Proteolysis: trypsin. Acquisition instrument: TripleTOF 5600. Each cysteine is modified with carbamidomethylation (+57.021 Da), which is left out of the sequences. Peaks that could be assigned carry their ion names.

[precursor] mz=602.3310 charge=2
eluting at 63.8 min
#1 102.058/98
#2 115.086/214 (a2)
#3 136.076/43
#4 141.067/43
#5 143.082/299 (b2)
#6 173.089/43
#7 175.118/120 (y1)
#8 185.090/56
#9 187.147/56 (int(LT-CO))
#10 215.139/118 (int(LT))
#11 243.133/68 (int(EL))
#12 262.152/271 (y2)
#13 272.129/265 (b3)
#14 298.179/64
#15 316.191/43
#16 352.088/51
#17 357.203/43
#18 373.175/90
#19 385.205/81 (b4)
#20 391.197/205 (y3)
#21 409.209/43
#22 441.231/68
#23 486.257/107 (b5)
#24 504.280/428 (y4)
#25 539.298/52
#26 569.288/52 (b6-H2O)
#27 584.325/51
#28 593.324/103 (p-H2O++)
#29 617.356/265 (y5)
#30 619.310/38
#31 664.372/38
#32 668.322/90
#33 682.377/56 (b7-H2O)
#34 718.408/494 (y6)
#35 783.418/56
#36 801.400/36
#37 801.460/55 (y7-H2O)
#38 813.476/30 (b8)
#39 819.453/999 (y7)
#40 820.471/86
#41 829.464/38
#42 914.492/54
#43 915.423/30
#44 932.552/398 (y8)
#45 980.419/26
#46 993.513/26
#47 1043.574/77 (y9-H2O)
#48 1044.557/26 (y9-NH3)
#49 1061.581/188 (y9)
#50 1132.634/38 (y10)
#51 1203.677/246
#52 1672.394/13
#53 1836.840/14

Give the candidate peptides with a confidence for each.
{"AAELTTLLESR": "99%"}